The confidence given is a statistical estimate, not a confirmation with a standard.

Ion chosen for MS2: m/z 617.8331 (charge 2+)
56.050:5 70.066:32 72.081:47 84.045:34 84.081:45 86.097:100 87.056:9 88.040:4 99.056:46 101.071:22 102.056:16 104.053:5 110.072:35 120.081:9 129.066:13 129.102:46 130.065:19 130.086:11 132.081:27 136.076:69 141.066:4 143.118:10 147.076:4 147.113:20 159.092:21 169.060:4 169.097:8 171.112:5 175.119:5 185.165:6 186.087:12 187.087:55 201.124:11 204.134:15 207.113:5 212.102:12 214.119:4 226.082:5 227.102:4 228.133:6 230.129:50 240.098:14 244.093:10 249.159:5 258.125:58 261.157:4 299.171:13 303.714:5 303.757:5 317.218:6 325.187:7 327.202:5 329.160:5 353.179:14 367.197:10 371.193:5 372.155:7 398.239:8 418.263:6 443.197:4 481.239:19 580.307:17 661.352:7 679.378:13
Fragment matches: 147.11 [y1], 367.20 [y3], 481.24 [y4], 580.31 [y5], 679.38 [y6], 258.13 [b2], 329.16 [b3], 129.10 [y1-H2O], 130.09 [y1-NH3], 230.13 [a2], 186.09 [int AN], 214.12 [int VN], 228.13 [int NL], 299.17 [int ANL], 327.20 [int NLV], 398.24 [int ANLV], 72.08 [imm. V], 84.08 [imm. K-NH3], 86.10 [imm. L/I], 87.06 [imm. N], 136.08 [imm. Y], 159.09 [imm. W]
Putative peptide: AWANLVVNGYK
Est. probability: 99%
Modified residues: none
Calculated mass: 1233.6506 Da
Bonds covered: 7 of 10
Precursor neutral mass: 1233.652 Da
Order taken from the database: A1-W2, N4-L5, G9-Y10

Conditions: Species sampled: Fructobacillus tropaeoli. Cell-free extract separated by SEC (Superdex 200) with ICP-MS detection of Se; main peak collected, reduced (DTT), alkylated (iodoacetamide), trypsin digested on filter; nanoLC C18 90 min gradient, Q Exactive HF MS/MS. Sample conditions: strain: CRL 2034; material: cell-free extract; medium: MRSf; time: 24 h growth; extract: size-exclusion chromatography selenium peak fraction, trypsin digest. Proteolysis: trypsin. These are HCD spectra acquired on Q Exactive HF.